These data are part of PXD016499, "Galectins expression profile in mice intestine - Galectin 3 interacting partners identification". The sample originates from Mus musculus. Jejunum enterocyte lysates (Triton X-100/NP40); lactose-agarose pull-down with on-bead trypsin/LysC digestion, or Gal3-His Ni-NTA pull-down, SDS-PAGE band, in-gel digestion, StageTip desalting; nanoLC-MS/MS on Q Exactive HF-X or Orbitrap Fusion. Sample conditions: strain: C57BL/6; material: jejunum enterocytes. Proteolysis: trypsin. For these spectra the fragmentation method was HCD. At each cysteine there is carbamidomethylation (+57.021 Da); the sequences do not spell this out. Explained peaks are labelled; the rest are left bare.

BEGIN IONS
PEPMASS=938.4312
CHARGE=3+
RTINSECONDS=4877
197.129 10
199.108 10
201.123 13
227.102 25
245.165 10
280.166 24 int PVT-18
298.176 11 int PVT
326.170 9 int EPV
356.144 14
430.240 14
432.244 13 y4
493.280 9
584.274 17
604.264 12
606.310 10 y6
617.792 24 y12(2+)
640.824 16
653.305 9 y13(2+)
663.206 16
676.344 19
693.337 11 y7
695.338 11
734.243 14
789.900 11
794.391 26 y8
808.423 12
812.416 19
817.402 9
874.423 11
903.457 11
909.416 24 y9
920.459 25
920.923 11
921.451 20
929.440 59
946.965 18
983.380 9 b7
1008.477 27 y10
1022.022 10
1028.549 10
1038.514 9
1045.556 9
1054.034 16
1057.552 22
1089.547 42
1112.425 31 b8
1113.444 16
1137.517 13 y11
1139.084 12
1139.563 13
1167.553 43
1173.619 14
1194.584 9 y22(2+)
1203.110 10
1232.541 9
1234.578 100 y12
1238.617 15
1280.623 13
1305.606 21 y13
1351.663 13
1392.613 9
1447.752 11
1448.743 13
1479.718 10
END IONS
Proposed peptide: YDFWDQQEPVTVAPEVDTSSSPTSK 0.99
Elemental formula: C124H181N29O46
Calculated mass: 2812.2715 Da
Intensity explained: 34%
Species: Mus musculus
Neutral mass: 2812.272 Da
Order not shown by the fragments: Y1-F3, W4-Q7, P9-V12, P22-K25